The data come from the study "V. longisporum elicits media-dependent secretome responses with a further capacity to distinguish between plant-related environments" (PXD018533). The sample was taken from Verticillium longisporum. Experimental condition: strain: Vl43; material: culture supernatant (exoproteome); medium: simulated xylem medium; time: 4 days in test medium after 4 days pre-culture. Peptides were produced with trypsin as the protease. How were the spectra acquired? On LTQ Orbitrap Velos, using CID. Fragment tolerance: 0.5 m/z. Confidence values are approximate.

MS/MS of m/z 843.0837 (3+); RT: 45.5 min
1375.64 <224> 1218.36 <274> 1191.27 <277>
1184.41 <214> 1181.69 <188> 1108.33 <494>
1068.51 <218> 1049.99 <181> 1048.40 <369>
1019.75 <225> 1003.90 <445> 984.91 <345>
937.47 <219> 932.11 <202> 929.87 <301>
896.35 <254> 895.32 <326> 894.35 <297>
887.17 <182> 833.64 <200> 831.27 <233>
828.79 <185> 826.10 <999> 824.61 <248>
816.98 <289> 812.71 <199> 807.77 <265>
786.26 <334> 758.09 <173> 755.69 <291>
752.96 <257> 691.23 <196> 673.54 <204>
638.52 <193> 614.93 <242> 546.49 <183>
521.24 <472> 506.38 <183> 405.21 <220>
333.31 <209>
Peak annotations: y3 +ADK (333.31), y5 +ST (521.24), y8 +FVQ (895.32), y15++ (887.17), y16++ +T (937.47), y19++ +PED (1108.33), b11++ (638.52), b14++ +NNE (816.98), b17++ +FVQ (1003.90), b21++ (1191.27)
Call: IAKPEDTPYFINNEFVQSTADK (confidence 90%)
Modified residues: none
Formula: C114H171N27O38
Precursor error: +0.6 ppm
Bonds covered: 8 of 21
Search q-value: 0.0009
Observed mass: 2526.229 Da
Order taken from the database: I1-K3, P4-D6, P8-I11, N12-E14, F15-Q17, S18-T19, A20-D21